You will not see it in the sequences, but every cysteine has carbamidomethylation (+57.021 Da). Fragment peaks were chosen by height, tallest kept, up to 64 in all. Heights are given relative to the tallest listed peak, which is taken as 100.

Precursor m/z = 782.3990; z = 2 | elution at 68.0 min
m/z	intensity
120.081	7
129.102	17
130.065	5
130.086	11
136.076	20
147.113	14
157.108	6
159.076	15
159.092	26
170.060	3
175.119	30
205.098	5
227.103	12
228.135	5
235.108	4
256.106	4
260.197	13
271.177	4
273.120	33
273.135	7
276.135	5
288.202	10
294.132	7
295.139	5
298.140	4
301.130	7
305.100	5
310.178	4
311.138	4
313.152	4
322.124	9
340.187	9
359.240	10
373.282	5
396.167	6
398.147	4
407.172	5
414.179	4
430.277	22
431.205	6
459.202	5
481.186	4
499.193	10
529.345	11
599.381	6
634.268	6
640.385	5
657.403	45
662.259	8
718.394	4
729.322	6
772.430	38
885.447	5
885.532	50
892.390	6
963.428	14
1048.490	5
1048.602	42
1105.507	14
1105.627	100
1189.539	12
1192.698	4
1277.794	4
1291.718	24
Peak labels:
  136.076 imm Y
  157.108 y1-H2O
  159.076 b2
  159.092 imm W
  175.119 y1
  228.135 QV internal
  271.177 y2-NH3
  273.120 b3
  273.135 NW-CO internal
  288.202 y2
  301.130 NW internal
  359.240 y3
  407.172 WGY internal
  430.277 y4
  431.205 a4
  459.202 b4
  499.193 b5-NH3
  529.345 y5
  657.403 y6
  662.259 b6-NH3
  772.430 y7
Rank 1: TGNWGYLDQVAALR (prob. 0.99)
Modified residues: none
Matched intensity: 40%
Cleavages seen: 10 of 13
Protein: Cocaine esterase (CES2, O00748)
Residues: 193-206
Species: Homo sapiens
Measured neutral mass: 1562.783 Da

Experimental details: Origin (species): Homo sapiens. Experimental condition: clinical group: histologically normal; time: fetal; material: gut; extract: basic reversed-phase peptide fractionation; method: basic reversed-phase fractionation, LTQ Orbitrap Elite; fraction: 15. Precursor fragmentation: HCD.